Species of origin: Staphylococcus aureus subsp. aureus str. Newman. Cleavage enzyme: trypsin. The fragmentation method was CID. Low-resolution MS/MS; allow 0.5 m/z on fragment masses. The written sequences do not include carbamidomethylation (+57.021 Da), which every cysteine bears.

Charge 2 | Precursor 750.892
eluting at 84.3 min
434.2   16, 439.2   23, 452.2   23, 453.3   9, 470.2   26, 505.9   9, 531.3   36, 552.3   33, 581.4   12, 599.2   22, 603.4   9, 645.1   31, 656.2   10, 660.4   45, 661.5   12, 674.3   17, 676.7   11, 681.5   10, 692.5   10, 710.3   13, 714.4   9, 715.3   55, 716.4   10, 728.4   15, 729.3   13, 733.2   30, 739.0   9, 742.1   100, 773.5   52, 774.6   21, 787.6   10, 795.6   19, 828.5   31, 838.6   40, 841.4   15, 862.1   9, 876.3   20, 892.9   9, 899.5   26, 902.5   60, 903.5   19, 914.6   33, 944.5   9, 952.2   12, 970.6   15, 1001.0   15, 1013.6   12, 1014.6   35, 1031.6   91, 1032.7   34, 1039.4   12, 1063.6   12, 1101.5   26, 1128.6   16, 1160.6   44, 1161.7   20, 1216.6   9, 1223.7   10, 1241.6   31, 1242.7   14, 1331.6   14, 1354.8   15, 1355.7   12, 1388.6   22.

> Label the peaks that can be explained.
531.3 (y5); 660.4 (y6 +E); 773.5 (y7 +L); 902.5 (y8 +E); 1031.6 (y9 +E); 1160.6 (y10 +E); 645.1 (y11^2 +K); 470.2 (b4); 599.2 (b5 +E); 728.4 (b6 +E); 841.4 (b7 +L); 970.6 (b8 +E); 1128.6 (b10 +SA); 1241.6 (b11 +L); 1354.8 (b12 +L); 1013.6 (y9-18); 452.2 (b4-18); 710.3 (b6-18); 1039.4 (b9-18); 1223.7 (b11-18); 742.1 (prec-18^2); 661.5 (y6 isotope); 774.6 (y7 isotope); 903.5 (y8 isotope); 1032.7 (y9 isotope); 1161.7 (y10 isotope); 1242.7 (b11 isotope); 1355.7 (b12 isotope)

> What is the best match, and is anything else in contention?
(-17.03)-QTKEEELESALLK
Certainty: 99%
Close rivals: -

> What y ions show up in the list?
y5, y6, y7, y8, y9, y10 and y11.

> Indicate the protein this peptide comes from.
Capsular polysaccharide synthesis enzyme CapF (capF, A0A0H3KDF0), residues 34 to 46.

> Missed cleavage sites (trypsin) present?
1, namely after K3.